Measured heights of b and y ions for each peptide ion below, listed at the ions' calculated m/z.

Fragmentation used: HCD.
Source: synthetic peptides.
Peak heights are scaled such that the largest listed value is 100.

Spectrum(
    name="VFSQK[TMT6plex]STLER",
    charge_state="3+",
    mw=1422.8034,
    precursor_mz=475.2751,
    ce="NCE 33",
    mz=np.array([175.119, 247.144, 304.162, 417.246, 481.795, 518.293, 545.825, 589.341, 605.325, 662.875]),
    intensity=np.array([10, 7, 1, 3, 14, 3, 11, 100, 11, 29]),
    label=["y1", "b2", "y2", "y3", "y6 2+", "y4", "y7 2+", "y8 2+", "y5", "y9 2+"]
)

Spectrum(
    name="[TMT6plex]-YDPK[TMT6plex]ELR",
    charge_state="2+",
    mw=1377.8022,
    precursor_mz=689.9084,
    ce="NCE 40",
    mz=np.array([175.119, 288.203, 393.234, 417.246, 436.282, 481.789, 493.795, 508.260, 546.310, 602.853, 871.556, 962.571, 986.583, 1091.614]),
    intensity=np.array([35, 52, 15, 3, 94, 2, 2, 100, 8, 4, 77, 2, 2, 5]),
    label=["y1", "y2", "b1", "y3", "y5 2+", "b4 2+", "y6 2+", "b2", "b5 2+", "b6 2+", "y5", "b4", "y6", "b5"]
)

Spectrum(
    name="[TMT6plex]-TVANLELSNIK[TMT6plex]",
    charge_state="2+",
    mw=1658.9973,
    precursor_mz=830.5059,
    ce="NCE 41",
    mz=np.array([331.218, 376.276, 430.286, 489.360, 501.323, 603.403, 615.366, 690.435, 728.450, 803.519, 857.493, 932.561, 970.577, 1045.646, 1057.609, 1159.688, 1171.652, 1230.725, 1284.736, 1329.794]),
    intensity=np.array([100, 76, 63, 28, 53, 21, 86, 35, 38, 21, 63, 14, 16, 7, 10, 5, 11, 5, 2, 2]),
    label=["b1", "y1", "b2", "y2", "b3", "y3", "b4", "y4", "b5", "y5", "b6", "y6", "b7", "y7", "b8", "y8", "b9", "y9", "b10", "y10"]
)

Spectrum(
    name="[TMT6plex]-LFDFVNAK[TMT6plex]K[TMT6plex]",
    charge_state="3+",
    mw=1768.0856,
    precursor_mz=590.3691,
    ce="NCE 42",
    mz=np.array([343.254, 367.270, 376.276, 402.789, 459.810, 490.323, 509.345, 582.879, 605.350, 640.392, 697.416, 713.927, 733.534, 752.418, 804.571, 851.486, 918.614, 965.529, 1017.682, 1036.567, 1279.777]),
    intensity=np.array([57, 5, 70, 14, 16, 18, 11, 37, 100, 15, 5, 30, 14, 28, 9, 15, 17, 11, 8, 9, 3]),
    label=["b1", "y2 2+", "y1", "y3 2+", "y4 2+", "b2", "y5 2+", "y6 2+", "b3", "y7 2+", "b8 2+", "y8 2+", "y2", "b4", "y3", "b5", "y4", "b6", "y5", "b7", "y7"]
)

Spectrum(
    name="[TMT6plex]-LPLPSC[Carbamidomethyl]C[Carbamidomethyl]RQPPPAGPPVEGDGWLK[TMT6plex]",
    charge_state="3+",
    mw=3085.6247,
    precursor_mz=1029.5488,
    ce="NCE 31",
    mz=np.array([343.254, 376.276, 440.307, 489.360, 553.391, 607.323, 663.866, 671.352, 675.439, 692.377, 719.878, 732.461, 737.476, 768.405, 776.422, 816.931, 824.948, 847.488, 852.450, 873.475, 880.961, 897.507, 904.509, 929.487, 1015.555, 1033.552, 1057.537, 1092.069, 1095.570, 1175.585, 1178.093, 1206.604, 1213.638, 1219.101, 1229.673, 1267.628, 1299.643, 1324.170, 1326.725, 1341.697, 1356.185, 1372.696, 1383.747, 1454.784, 1551.837, 1648.890, 1703.892, 1745.942, 1760.914]),
    intensity=np.array([49, 13, 3, 6, 15, 8, 9, 12, 2, 2, 6, 35, 1, 3, 2, 1, 6, 2, 6, 16, 11, 1, 12, 3, 4, 6, 1, 7, 2, 2, 26, 3, 2, 2, 6, 35, 4, 4, 9, 6, 5, 100, 7, 2, 5, 4, 1, 7, 2]),
    label=["b1", "y1", "b2", "y2", "b3", "b8 2+", "y10 2+", "b9 2+", "y3", "y11 2+", "b10 2+", "y4", "b5", "b11 2+", "y13 2+", "b12 2+", "y14 2+", "y5", "b13 2+", "y15 2+", "b14 2+", "b6", "y6", "b15 2+", "y17 2+", "y7", "b7", "b18 2+", "y18 2+", "y19 2+", "b20 2+", "b21 2+", "b8", "y20 2+", "y9", "y21 2+", "b22 2+", "y22 2+", "y10", "b9", "b23 2+", "y23 2+", "y11", "y12", "y13", "y14", "b13", "y15", "b14"]
)

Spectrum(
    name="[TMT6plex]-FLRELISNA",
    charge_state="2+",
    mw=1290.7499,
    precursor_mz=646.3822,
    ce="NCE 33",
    mz=np.array([204.098, 291.130, 377.239, 388.237, 404.214, 444.779, 490.323, 501.321, 544.837, 601.858, 775.466, 802.442, 888.550, 915.526, 1001.635, 1088.667]),
    intensity=np.array([21, 24, 12, 21, 3, 25, 6, 40, 33, 100, 3, 4, 7, 11, 15, 7]),
    label=["y2", "y3", "b1", "b4 2+", "y4", "b5 2+", "b2", "b6 2+", "b7 2+", "b8 2+", "b4", "y7", "b5", "y8", "b6", "b7"]
)

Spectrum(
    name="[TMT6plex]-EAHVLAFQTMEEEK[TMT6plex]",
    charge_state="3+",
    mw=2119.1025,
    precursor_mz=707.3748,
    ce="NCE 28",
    mz=np.array([284.158, 333.692, 359.213, 376.276, 390.234, 425.753, 447.726, 498.249, 499.287, 505.318, 562.279, 563.316, 567.309, 613.840, 634.361, 635.813, 666.377, 679.360, 743.882, 763.404, 779.461, 808.403, 850.498, 872.924, 894.444, 995.492, 997.567, 1123.550, 1125.625, 1270.619, 1341.656]),
    intensity=np.array([20, 39, 1, 20, 46, 100, 2, 2, 23, 23, 2, 43, 18, 31, 30, 2, 14, 4, 12, 35, 11, 5, 13, 2, 23, 26, 8, 8, 3, 5, 3]),
    label=["b3 2+", "b4 2+", "b1", "y1", "b5 2+", "b6 2+", "y5 2+", "y6 2+", "b7 2+", "y2", "y7 2+", "b8 2+", "b3", "b9 2+", "y3", "y8 2+", "b4", "b10 2+", "b11 2+", "y4", "b5", "b12 2+", "b6", "b13 2+", "y5", "y6", "b7", "y7", "b8", "y8", "y9"]
)

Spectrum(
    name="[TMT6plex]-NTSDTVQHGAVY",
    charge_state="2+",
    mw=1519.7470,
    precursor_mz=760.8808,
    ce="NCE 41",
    mz=np.array([182.081, 281.150, 344.213, 445.261, 532.293, 546.267, 556.780, 585.291, 620.810, 647.320, 748.367, 847.436, 975.494]),
    intensity=np.array([2, 1, 12, 11, 9, 3, 10, 16, 1, 100, 97, 66, 70]),
    label=["y1", "y2", "b1", "b2", "b3", "y5", "b8 2+", "b9 2+", "b10 2+", "b4", "b5", "b6", "b7"]
)

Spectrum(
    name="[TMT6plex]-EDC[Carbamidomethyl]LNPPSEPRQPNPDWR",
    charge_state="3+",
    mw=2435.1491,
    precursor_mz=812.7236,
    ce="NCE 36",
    mz=np.array([175.119, 359.213, 361.198, 474.240, 573.278, 583.297, 634.270, 747.354, 784.374, 788.387, 826.899, 845.408, 861.397, 912.432, 932.446, 958.450, 981.966, 1038.486, 1039.479, 1131.526, 1142.535, 1165.586, 1271.578]),
    intensity=np.array([13, 4, 100, 12, 2, 18, 10, 11, 6, 8, 2, 2, 35, 3, 4, 3, 5, 39, 14, 3, 2, 2, 7]),
    label=["y1", "b1", "y2", "b2", "y4", "y9 2+", "b3", "b4", "y6", "y13 2+", "b12 2+", "y14 2+", "b5", "y7", "b14 2+", "b6", "y16 2+", "b16 2+", "y17 2+", "b17 2+", "b8", "y9", "b9"]
)

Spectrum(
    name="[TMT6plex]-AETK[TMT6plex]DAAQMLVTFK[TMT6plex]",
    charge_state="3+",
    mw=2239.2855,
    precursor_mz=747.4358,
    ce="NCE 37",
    mz=np.array([301.207, 376.276, 430.250, 444.781, 502.295, 523.344, 531.298, 537.813, 573.332, 619.362, 624.392, 637.361, 702.881, 723.460, 759.424, 808.958, 836.544, 859.482, 967.585, 1003.582, 1074.620, 1095.643, 1145.657, 1166.681, 1237.718, 1273.715, 1404.756]),
    intensity=np.array([11, 64, 13, 5, 82, 34, 5, 29, 30, 32, 73, 100, 70, 44, 45, 16, 19, 8, 11, 10, 7, 6, 5, 7, 11, 7, 5]),
    label=["b1", "y1", "b2", "b4 2+", "b5 2+", "y2", "b3", "b6 2+", "b7 2+", "y9 2+", "y3", "b8 2+", "b9 2+", "y4", "b10 2+", "b11 2+", "y5", "b12 2+", "y6", "b5", "b6", "y7", "b7", "y8", "y9", "b8", "b9"]
)

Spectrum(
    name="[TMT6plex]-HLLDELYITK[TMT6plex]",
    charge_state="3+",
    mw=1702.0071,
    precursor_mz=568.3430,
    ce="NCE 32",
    mz=np.array([240.660, 295.707, 297.202, 354.716, 367.229, 376.276, 419.237, 475.779, 477.323, 480.313, 557.311, 590.407, 593.397, 708.424, 753.471, 837.467, 866.555, 950.551, 1113.614]),
    intensity=np.array([1, 2, 2, 26, 7, 27, 72, 34, 100, 11, 3, 54, 11, 14, 32, 46, 2, 39, 14]),
    label=["b2 2+", "y3 2+", "b3 2+", "b4 2+", "b1", "y1", "b5 2+", "b6 2+", "y2", "b2", "b7 2+", "y3", "b3", "b4", "y4", "b5", "y5", "b6", "b7"]
)

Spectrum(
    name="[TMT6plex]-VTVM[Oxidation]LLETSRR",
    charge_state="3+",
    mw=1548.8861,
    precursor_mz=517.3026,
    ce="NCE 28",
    mz=np.array([175.119, 209.630, 260.154, 324.675, 329.239, 381.217, 418.252, 430.286, 437.759, 519.300, 529.355, 611.335, 648.342, 676.390, 688.394, 761.426, 789.474, 874.510, 902.558, 1031.601]),
    intensity=np.array([100, 4, 72, 15, 22, 16, 13, 29, 9, 27, 73, 5, 38, 58, 31, 17, 48, 8, 6, 8]),
    label=["y1", "y3 2+", "y4 2+", "y5 2+", "b1", "y6 2+", "y3", "b2", "y7 2+", "y4", "b3", "y10 2+", "y5", "b4", "b10 2+", "y6", "b5", "y7", "b6", "b7"]
)

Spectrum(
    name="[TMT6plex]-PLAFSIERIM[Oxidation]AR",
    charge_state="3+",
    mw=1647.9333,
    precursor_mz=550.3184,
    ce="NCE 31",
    mz=np.array([175.119, 246.156, 253.641, 331.692, 393.191, 396.213, 440.307, 506.276, 511.344, 569.805, 572.340, 628.882, 658.413, 661.866, 662.377, 702.400, 737.918, 745.445, 858.529, 987.571]),
    intensity=np.array([95, 15, 4, 62, 11, 4, 29, 27, 100, 7, 47, 16, 56, 11, 11, 44, 44, 93, 24, 33]),
    label=["y1", "y2", "y4 2+", "y5 2+", "y3", "y6 2+", "b2", "y4", "b3", "y9 2+", "b8 2+", "b9 2+", "b4", "y11 2+", "y5", "b10 2+", "b11 2+", "b5", "b6", "b7"]
)

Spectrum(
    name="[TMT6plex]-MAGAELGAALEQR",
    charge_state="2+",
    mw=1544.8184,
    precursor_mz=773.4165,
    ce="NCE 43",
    mz=np.array([175.119, 303.178, 361.211, 432.248, 489.269, 545.304, 560.306, 616.341, 687.378, 689.349, 744.400, 802.433, 857.484, 859.455, 930.492, 1001.529, 1114.585, 1185.622, 1371.714]),
    intensity=np.array([88, 100, 70, 25, 28, 6, 35, 5, 5, 68, 9, 9, 13, 30, 15, 8, 5, 7, 7]),
    label=["y1", "y2", "b1", "b2", "b3", "y4", "b4", "y5", "y6", "b5", "y7", "b6", "y8", "b7", "b8", "b9", "y11", "y12", "b12"]
)